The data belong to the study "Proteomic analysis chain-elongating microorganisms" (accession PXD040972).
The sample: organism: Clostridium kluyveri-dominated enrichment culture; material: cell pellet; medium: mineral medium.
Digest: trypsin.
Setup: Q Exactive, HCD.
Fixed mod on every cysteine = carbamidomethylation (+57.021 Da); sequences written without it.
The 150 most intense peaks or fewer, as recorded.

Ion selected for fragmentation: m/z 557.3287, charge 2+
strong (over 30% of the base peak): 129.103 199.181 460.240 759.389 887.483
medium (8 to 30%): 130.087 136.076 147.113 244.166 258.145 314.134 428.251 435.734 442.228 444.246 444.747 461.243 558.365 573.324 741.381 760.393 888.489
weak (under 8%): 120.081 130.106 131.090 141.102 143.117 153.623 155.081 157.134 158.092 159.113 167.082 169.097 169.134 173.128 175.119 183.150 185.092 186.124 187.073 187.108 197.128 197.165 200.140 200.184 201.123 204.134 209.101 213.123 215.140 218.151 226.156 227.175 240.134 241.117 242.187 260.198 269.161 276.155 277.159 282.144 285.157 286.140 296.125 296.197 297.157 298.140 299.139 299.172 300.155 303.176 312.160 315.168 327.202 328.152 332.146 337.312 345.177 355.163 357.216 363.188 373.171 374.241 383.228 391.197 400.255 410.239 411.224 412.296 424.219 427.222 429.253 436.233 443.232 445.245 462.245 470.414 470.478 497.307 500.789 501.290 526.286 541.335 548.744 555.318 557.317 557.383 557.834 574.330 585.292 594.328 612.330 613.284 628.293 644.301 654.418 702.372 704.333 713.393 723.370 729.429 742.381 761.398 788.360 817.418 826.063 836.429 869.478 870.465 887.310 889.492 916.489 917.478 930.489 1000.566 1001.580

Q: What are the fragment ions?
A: 129.103 (y1-H2O) | 130.087 (y1-NH3) | 130.106 (y1-H2O M+1) | 131.090 (y1-NH3 M+1) | 147.113 (y1) | 167.082 (int PS-H2O) | 185.092 (int PS) | 186.124 (int KG) | 187.073 (int GE) | 199.181 (a2) | 200.184 (a2 M+1) | 227.175 (b2) | 242.187 (int IK) | 258.145 (y2-H2O) | 276.155 (y2) | 277.159 (y2 M+1) | 282.144 (int GEI-H2O) | 296.125 (int PSE-H2O) | 297.157 (int KGE-H2O) | 300.155 (int GEI) | 314.134 (int PSE) | 315.168 (int KGE) | 345.177 (y3-H2O) | 363.188 (y3) | 412.296 (b4) | 427.222 (int EIPS) | 428.251 (int IKGE) | 429.253 (int IKGE M+1) | 435.734 (y8-NH3(2+)) | 436.233 (y8-NH3(2+) M+1) | 442.228 (y4-H2O) | 443.232 (y4-H2O M+1) | 444.246 (y8(2+)) | 444.747 (y8(2+) M+1) | 445.245 (y8(2+) M+2) | 460.240 (y4) | 461.243 (y4 M+1) | 462.245 (y4 M+2) | 500.789 (y9(2+)) | 501.290 (y9(2+) M+1) | 541.335 (b5) | 555.318 (y5-H2O) | 573.324 (y5) | 574.330 (y5 M+1) | 654.418 (b6) | 702.372 (y6) | 741.381 (y7-H2O) | 742.381 (y7-H2O M+1) | 759.389 (y7) | 760.393 (y7 M+1) | 761.398 (y7 M+2) | 869.478 (y8-H2O) | 870.465 (y8-NH3) | 887.483 (y8) | 888.489 (y8 M+1) | 889.492 (y8 M+2) | 1000.566 (y9)

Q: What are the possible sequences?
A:
#1 IIKGEIPSEK, probability 99%

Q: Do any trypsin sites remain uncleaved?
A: Missed sites: 1, after K3.

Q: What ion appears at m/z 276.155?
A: Peak at m/z 276.155, assigned y2: the last 2 residues (EK), charge 1+.

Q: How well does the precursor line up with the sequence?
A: The m/z should be 557.3293 in theory, so the error is -1.1 ppm.

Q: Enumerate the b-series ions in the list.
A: b2, b4, b5 and b6.